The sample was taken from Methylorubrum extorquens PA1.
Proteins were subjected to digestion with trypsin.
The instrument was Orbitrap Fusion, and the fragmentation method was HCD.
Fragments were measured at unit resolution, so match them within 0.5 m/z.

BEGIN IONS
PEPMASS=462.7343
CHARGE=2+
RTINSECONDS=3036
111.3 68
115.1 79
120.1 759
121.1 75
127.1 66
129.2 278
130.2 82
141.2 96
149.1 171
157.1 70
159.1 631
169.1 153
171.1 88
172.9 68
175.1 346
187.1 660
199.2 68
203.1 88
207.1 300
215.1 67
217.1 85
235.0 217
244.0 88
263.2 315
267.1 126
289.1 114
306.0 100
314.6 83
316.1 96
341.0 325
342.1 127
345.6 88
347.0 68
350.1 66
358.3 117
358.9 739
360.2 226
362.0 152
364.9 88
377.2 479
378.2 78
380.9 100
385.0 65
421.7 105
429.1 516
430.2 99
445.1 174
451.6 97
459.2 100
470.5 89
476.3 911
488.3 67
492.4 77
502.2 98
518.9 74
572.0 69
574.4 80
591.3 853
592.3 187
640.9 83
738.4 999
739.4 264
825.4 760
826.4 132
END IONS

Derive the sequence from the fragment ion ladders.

Given a precursor m/z of 462.7343 and a charge of 2+, the neutral mass equals 923.454 Da.

y series, C-terminal end first, starting from the mass of water plus a proton (19.018):
y1 175.1: +156.1 = R
y3 377.2: +202.1 = a gap (could be A + M, or D + S, or T + T, in either order)
y4 476.3: +99.1 = V
y5 591.3: +115.0 = D
y6 738.4: +147.1 = F
y7 825.4: +87.0 = S
From the last y ion up to MH+: 99.1 = V

So far the sequence reads VSFDV[202.1 Da]R, with masses in place of the unread parts.

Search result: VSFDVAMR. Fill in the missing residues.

AM weighs 202.078, for the gap of 202.1.
The peptide's calculated mass is 923.453 Da.

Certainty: 99%
Peak labels: y1 +R at 175.1 | y3 +AM at 377.2 | y4 +V at 476.3 | y5 +D at 591.3 | y6 +F at 738.4 | y7 +S at 825.4 | b2 +VS at 187.1 | y1-H2O at 157.1 | y2-NH3 at 289.1 | y3-NH3 at 360.2 | y4-NH3 at 459.2 | b2-H2O at 169.1 | b3-H2O at 316.1 | a2 at 159.1 | immonium F at 120.1 | y3 13C at 378.2 | y5 13C at 592.3 | y6 13C at 739.4 | y7 13C at 826.4